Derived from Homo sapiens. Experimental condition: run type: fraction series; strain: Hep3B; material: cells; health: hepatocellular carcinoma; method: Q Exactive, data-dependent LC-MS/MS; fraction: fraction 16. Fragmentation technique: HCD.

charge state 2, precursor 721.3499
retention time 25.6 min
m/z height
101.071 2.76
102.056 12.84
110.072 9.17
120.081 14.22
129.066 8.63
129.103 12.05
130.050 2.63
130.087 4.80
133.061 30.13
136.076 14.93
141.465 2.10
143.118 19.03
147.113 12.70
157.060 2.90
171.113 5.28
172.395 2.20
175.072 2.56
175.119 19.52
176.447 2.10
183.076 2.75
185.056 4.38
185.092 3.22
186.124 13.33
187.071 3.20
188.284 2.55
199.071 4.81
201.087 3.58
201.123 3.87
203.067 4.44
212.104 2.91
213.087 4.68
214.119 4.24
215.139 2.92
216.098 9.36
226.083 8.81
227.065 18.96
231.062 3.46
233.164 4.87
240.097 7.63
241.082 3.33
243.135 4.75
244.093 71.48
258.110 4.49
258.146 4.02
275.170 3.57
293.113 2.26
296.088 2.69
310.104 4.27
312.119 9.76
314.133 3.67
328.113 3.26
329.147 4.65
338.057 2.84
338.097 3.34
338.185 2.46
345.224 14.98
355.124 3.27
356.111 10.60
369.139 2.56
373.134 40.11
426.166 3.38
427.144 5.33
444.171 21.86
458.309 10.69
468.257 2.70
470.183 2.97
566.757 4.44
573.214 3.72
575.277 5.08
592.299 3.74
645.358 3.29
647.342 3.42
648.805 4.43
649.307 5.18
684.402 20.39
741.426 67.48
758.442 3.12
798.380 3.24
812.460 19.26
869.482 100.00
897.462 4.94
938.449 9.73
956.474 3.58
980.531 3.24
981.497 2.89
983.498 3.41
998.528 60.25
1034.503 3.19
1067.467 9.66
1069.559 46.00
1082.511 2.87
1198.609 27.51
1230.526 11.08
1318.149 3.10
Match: DQEAEGAGPELGLR (firm, 99%)
Elemental formula: C59H96N18O24
Monoisotopic mass: 1440.6845 Da
Explained intensity: 68%
Backbone bonds with an ion: 10 of 13
Organism: Homo sapiens
Measured neutral mass: 1440.685 Da
Assignments:
- 175.119: y1
- 345.224: y3
- 458.309: y4
- 684.402: y6
- 741.426: y7
- 812.460: y8
- 869.482: y9
- 998.528: y10
- 1069.559: y11
- 1198.609: y12
- 244.093: b2
- 373.134: b3
- 444.171: b4
- 573.214: b5
- 981.497: y10-NH3
- 226.083: b2-H2O
- 227.065: b2-NH3
- 355.124: b3-H2O
- 356.111: b3-NH3
- 426.166: b4-H2O
- 427.144: b4-NH3
- 216.098: a2
- 129.066: int. GA
- 143.118: int. LG-CO
- 171.113: int. LG
- 183.076: int. EA-H2O
- 187.071: int. EG
- 201.087: int. EA
- 215.139: int. EL-CO
- 240.097: int. QE-H2O
- 243.135: int. EL
- 258.110: int. QE
- 329.147: int. QEA
- 101.071: Imm-Q
- 102.056: Imm-E